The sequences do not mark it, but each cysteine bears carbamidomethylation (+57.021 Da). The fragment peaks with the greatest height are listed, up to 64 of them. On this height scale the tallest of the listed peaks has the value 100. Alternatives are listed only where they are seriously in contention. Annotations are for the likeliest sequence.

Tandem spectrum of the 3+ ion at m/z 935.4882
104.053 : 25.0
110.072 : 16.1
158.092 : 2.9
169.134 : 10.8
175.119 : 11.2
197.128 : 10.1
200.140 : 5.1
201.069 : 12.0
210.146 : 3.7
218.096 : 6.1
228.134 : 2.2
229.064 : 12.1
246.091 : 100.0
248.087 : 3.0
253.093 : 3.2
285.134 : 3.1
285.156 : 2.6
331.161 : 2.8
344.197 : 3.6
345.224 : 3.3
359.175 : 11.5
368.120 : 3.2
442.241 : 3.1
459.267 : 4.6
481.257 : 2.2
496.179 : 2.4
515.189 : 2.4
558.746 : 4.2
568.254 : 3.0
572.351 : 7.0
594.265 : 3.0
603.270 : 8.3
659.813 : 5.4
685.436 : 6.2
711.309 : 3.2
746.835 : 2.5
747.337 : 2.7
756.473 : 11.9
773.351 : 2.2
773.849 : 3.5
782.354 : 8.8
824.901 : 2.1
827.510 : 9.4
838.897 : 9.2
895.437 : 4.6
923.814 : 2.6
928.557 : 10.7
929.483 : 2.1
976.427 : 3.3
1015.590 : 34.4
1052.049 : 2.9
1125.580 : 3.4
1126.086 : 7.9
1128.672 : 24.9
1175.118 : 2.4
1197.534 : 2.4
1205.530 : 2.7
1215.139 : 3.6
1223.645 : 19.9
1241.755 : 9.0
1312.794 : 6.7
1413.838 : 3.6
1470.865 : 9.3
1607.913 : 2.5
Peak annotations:
175.119,y1 +R
345.224,y3 +GL
459.267,y4 +N
572.351,y5 +L
685.436,y6 +I
756.473,y7 +A
827.510,y8 +A
928.557,y9 +T
1015.590,y10 +S
1128.672,y11 +I
1241.755,y12 +I
1312.794,y13 +A
1413.838,y14 +T
1470.865,y15 +G
1607.913,y16 +H
1052.049,y20 2+
1125.580,y21 2+ +F
1175.118,y22 2+ +V
1223.645,y23 2+ +P
246.091,b2 +MN
359.175,b3 +I
1197.534,b10
746.835,b13 2+ +HGT
782.354,b14 2+ +A
838.897,b15 2+ +I
895.437,b16 2+ +I
158.092,y1-NH3
442.241,y4-NH3
1215.139,y23-NH3 2+
229.064,b2-NH3
773.351,b14-H2O 2+
218.096,a2
929.483,parent-H2O 3+
169.134,int. PV-CO
197.128,int. PV
200.140,int. NI-CO
228.134,int. NI
253.093,int. HD
285.134,int. FH
285.156,int. LNG
331.161,int. STAA
344.197,int. PVF
368.120,int. HDD
481.257,int. PVFH
496.179,int. HDDQ
515.189,int. FHDD
711.309,int. PVFHDD
104.053,imm M
110.072,imm H
747.337,b13 2+ 13C
773.849,b14-H2O 2+ 13C
1126.086,y21 2+ 13C
Call: MNIPVFHDDQHGTAIISTAAILNGLR
Confidence: 0.99
Other contenders: nothing close
Modifications: none
Chemical formula: C123H198N36O37S
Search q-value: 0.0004
Protein: NADP-dependent malic enzyme (maeB, P76558)
Organism: Escherichia coli
Order not fixed by the main ion series: M1-N2, H7-Q10, G24-L25

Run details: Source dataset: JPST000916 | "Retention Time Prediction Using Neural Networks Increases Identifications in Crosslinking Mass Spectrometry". The biological source of the sample is Escherichia coli. The study develops a neural network (xiRT) to predict chromatographic retention times of crosslinked peptides and uses them to rescore crosslink identifications. Data come from a DSS-crosslinked E. coli lysate separated by SEC, SCX, hSAX and reversed-phase chromatography, and from a crosslinked Fanconi anaemia monoubiquitin ligase complex separated by SCX and reversed phase. E. coli K-12 lysate SEC-fractionated, crosslinked with DSS, pooled, reduced/alkylated, LysC/trypsin digested, SCX and hSAX fractionated; nano-RP C18 50 cm LC, Q Exactive HF (or Fusion Lumos), top10 stepped-HCD, precursors z=3-6. Sample details: strain: K-12 BW25113; material: cell lysate (soluble high molecular weight proteome); treatment: crosslinked with disuccinimidyl suberate; extract: SEC fractions pooled, SCX and hSAX fractionation; fraction: SCX 18, hSAX 10. Enzyme: trypsin.